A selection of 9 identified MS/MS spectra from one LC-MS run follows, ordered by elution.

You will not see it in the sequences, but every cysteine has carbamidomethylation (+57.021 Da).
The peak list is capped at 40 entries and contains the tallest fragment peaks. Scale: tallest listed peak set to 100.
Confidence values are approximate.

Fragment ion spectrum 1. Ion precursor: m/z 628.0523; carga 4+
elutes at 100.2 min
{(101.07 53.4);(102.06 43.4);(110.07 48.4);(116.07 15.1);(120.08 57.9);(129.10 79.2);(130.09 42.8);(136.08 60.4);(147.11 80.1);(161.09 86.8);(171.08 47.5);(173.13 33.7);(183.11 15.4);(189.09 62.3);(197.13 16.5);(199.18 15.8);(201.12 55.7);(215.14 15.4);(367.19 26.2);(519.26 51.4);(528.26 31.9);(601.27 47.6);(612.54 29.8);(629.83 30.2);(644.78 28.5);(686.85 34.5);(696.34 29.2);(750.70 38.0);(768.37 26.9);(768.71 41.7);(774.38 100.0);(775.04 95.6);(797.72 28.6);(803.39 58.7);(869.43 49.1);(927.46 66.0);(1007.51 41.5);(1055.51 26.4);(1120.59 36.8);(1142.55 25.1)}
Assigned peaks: {"102.06": "immonium E", "110.07": "immonium H", "120.08": "immonium F", "129.10": "y1-18", "130.09": "y1-17", "136.08": "immonium Y", "147.11": "y1", "161.09": "a2", "171.08": "b2-18", "189.09": "b2", "686.85": "y11^2", "696.34": "y17^3", "750.70": "y18^3", "774.38": "y19^3", "803.39": "y20^3", "1007.51": "y8", "1120.59": "y9"}
Call: TSAYSRNDELN(deam)HLEEEGRFLK [85%]

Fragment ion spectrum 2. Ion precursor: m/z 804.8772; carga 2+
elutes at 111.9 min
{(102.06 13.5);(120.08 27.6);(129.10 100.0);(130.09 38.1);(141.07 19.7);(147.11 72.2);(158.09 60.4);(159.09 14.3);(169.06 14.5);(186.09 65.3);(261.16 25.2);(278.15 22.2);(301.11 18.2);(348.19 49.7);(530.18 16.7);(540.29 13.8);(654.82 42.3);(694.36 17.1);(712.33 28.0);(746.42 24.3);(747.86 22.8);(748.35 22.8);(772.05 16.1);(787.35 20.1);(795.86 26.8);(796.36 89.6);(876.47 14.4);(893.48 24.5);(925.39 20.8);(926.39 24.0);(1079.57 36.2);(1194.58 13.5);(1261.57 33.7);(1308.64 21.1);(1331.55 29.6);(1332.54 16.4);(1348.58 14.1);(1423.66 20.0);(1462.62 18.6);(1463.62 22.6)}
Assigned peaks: {"102.06": "immonium E", "120.08": "immonium F", "129.10": "y1-18", "130.09": "y1-17", "147.11": "y1", "158.09": "a2", "159.09": "immonium W", "169.06": "b2-17", "186.09": "b2", "261.16": "y2", "301.11": "b3", "348.19": "y3", "530.18": "b5", "540.29": "y8^2", "654.82": "y10^2", "712.33": "y11^2", "746.42": "y6", "747.86": "y12^2", "796.36": "precursor-17^2", "876.47": "y7-17", "893.48": "y7", "1079.57": "y8", "1194.58": "y9", "1261.57": "b10", "1308.64": "y10", "1423.66": "y11"}
Call: NADNDWFRLESNK [99%]

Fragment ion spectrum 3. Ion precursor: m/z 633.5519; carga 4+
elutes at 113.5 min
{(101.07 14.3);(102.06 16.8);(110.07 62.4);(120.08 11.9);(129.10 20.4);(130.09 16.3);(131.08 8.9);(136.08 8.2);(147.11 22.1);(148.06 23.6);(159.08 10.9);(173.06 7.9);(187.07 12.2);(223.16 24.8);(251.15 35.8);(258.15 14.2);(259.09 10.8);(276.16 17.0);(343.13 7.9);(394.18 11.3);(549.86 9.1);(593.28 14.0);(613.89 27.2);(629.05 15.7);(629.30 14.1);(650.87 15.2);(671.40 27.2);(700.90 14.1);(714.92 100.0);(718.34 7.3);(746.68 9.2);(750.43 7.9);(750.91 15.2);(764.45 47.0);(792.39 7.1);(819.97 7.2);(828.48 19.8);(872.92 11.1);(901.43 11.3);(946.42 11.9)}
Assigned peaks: {"101.07": "immonium Q", "102.06": "immonium E", "110.07": "immonium H", "120.08": "immonium F", "129.10": "y1-18", "130.09": "y1-17", "136.08": "immonium Y", "147.11": "y1", "173.06": "internal-DG", "223.16": "a2", "251.15": "b2", "258.15": "y2-18", "276.16": "y2", "394.18": "y7^2", "593.28": "y5", "629.05": "precursor-18^4", "629.30": "precursor-18^4 13C", "872.92": "b14^2", "901.43": "b15^2", "946.42": "y16^2"}
Call: HLEFLGQLRQYDEDGHTSEEK [90%]

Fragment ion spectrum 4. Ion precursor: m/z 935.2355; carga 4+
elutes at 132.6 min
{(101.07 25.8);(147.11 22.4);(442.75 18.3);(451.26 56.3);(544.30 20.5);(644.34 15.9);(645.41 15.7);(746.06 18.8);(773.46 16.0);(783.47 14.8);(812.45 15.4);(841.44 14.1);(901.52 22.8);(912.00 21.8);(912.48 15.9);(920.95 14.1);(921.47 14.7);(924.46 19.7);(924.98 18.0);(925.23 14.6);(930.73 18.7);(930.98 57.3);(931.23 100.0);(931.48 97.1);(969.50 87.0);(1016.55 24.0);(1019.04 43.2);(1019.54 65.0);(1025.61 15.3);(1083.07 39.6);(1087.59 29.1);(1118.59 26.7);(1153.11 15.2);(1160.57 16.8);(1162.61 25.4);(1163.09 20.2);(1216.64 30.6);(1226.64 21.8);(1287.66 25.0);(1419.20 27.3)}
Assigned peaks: {"101.07": "immonium Q", "147.11": "y1", "442.75": "y7-17^2", "451.26": "y7^2", "544.30": "y9^2", "644.34": "y11^2", "645.41": "y5", "746.06": "b21^3", "773.46": "y6", "783.47": "b7", "812.45": "b15^2", "841.44": "b24^3", "901.52": "y7", "912.00": "b17^2", "930.73": "precursor-18^4", "930.98": "precursor-17^4", "931.23": "precursor-17^4 13C", "931.48": "precursor-17^4 13C2", "969.50": "b18^2", "1016.55": "y8", "1019.04": "b19^2", "1019.54": "b19^2 13C", "1025.61": "b9", "1083.07": "b20^2", "1087.59": "y9", "1118.59": "b21^2", "1153.11": "b22-18^2", "1216.64": "y10", "1287.66": "y11", "1419.20": "b27^2"}
Call: IRSIEALLEAGQARDAQDVQASQAEADQQQTRLK [90%]

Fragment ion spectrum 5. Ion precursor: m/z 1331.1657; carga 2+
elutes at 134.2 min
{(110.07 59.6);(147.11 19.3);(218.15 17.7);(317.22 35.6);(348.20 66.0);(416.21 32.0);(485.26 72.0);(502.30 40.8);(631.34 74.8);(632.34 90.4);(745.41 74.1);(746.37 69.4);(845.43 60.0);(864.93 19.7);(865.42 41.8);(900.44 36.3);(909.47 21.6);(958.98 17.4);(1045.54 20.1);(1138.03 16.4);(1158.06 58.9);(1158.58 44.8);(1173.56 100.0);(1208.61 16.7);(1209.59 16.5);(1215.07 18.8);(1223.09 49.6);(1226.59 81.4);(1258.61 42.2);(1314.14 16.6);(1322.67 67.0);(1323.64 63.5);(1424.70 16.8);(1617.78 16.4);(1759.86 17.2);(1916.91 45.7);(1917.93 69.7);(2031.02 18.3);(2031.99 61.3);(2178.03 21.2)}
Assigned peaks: {"110.07": "immonium H", "147.11": "y1", "218.15": "y2", "317.22": "y3", "348.20": "b3", "485.26": "b4", "502.30": "y5", "631.34": "y6", "632.34": "b5", "745.41": "b6", "746.37": "y7", "845.43": "y8", "900.44": "b16-17^2", "958.98": "y18^2", "1045.54": "y10", "1208.61": "y11", "1322.67": "precursor-17^2", "1916.91": "y18", "1917.93": "y18 13C", "2031.02": "b18"}
Call: PIHHFLGTSTFSQYTVVDENAVAK [99%]

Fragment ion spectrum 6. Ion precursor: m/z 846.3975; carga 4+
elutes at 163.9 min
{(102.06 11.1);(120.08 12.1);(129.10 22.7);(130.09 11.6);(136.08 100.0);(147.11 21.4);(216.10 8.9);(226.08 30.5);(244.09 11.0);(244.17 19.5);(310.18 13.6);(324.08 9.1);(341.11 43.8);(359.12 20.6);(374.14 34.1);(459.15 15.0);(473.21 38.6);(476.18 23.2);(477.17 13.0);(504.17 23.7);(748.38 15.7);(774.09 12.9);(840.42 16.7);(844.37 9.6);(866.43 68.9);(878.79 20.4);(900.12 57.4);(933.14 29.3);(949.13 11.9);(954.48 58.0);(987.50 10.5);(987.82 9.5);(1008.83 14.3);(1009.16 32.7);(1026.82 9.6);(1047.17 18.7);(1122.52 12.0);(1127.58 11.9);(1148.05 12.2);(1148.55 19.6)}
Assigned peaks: {"102.06": "a1", "120.08": "immonium F", "129.10": "y1-18", "130.09": "y1-17", "136.08": "immonium Y", "147.11": "y1", "216.10": "a2", "226.08": "b2-18", "244.09": "b2", "310.18": "y2", "341.11": "b3-18", "359.12": "b3", "504.17": "b4-18", "844.37": "y6", "866.43": "y22^3", "900.12": "y23^3", "954.48": "y24^3", "1008.83": "y25^3", "1009.16": "y25^3 13C", "1047.17": "y26^3"}
Call: ENDYYTPTGEFRVDREGSPVLLNCLM(ox)YK [90%]

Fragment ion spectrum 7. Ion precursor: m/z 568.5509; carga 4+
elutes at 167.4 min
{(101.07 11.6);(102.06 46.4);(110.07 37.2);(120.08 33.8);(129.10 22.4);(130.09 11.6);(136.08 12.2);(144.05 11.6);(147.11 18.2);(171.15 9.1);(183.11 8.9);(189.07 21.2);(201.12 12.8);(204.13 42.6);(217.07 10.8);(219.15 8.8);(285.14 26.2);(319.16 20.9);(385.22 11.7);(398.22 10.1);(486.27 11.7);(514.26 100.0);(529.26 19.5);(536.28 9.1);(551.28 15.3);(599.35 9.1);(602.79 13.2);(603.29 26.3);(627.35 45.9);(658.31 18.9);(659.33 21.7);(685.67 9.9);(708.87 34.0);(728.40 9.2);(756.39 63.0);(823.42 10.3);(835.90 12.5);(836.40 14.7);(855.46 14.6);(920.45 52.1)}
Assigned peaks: {"102.06": "immonium E", "110.07": "immonium H", "120.08": "immonium F", "129.10": "y1-18", "130.09": "y1-17", "136.08": "immonium Y", "147.11": "y1", "204.13": "y2", "285.14": "internal-FH", "319.16": "y3", "385.22": "b3", "398.22": "internal-LFH", "486.27": "a4", "514.26": "b4", "529.26": "y9^2", "599.35": "a5", "602.79": "y10^2", "627.35": "b5", "659.33": "y11^2", "708.87": "y12^2", "756.39": "b6", "855.46": "b7", "920.45": "y8"}
Call: RDLEIEVVLFHPNYNIN(deam)GK [98%]

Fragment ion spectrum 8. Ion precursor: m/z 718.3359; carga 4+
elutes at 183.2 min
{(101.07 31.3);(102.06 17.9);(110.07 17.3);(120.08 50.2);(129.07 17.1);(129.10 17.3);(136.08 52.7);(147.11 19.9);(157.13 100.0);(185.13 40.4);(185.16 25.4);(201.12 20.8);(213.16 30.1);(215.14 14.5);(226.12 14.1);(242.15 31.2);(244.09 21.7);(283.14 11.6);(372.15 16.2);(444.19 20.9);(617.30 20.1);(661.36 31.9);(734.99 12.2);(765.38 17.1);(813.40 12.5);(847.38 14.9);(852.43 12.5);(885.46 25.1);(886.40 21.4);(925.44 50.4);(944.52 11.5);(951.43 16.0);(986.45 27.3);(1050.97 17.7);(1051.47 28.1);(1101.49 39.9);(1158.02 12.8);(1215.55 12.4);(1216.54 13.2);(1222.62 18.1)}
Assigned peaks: {"101.07": "immonium Q", "102.06": "immonium E", "110.07": "immonium H", "120.08": "immonium F", "129.07": "internal-GA", "129.10": "y1-18", "147.11": "y1", "157.13": "a2", "185.13": "b2", "215.14": "internal-LT", "242.15": "b3", "244.09": "internal-QD", "372.15": "internal-GAQD", "444.19": "internal-AEGW", "661.36": "y6", "886.40": "y14^2", "986.45": "y16^2", "1050.97": "y17^2", "1051.47": "y17^2 13C", "1101.49": "y18^2", "1158.02": "y19^2", "1215.55": "y20^2"}
Call: ALGAQDLTEAEGWHFFCFQ(deam)GEATRK [90%]

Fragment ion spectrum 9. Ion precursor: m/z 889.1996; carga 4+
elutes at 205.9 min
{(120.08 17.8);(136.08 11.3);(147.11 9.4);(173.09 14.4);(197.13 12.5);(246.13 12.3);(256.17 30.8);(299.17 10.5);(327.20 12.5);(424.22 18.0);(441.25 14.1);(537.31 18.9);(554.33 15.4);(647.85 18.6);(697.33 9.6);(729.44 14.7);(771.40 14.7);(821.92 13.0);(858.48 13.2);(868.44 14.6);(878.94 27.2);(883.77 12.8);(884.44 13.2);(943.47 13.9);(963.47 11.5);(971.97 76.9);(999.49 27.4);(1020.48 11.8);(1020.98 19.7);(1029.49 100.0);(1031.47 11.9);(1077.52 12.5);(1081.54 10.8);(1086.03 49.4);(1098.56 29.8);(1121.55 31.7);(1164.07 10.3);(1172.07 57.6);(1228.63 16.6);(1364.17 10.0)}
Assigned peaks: {"147.11": "y1", "173.09": "internal-TA", "256.17": "b3", "299.17": "internal-LAN", "327.20": "b4", "424.22": "b5-17", "441.25": "b5", "537.31": "b6-17", "554.33": "b6", "697.33": "b7-17", "729.44": "y6", "771.40": "y13^2", "821.92": "y14^2", "858.48": "y7", "878.94": "y15^2", "943.47": "y16^2", "963.47": "y17-17^2", "971.97": "y17^2", "999.49": "b10", "1020.48": "y18-18^2", "1020.98": "y18-17^2", "1029.49": "y18^2", "1077.52": "y19-17^2", "1081.54": "b11-17", "1086.03": "y19^2", "1098.56": "b11", "1121.55": "y20^2", "1172.07": "y21^2", "1364.17": "y25^2"}
Call: AALANLCIGDVITAIDGENTSNMTHLEAQNRIK [99%]

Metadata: Species sampled: Homo sapiens. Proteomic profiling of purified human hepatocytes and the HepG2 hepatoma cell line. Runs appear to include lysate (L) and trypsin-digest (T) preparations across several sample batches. Conditions of this sample: method: Q Exactive, LC-MS/MS. Digested with trypsin. The fragmentation method was HCD.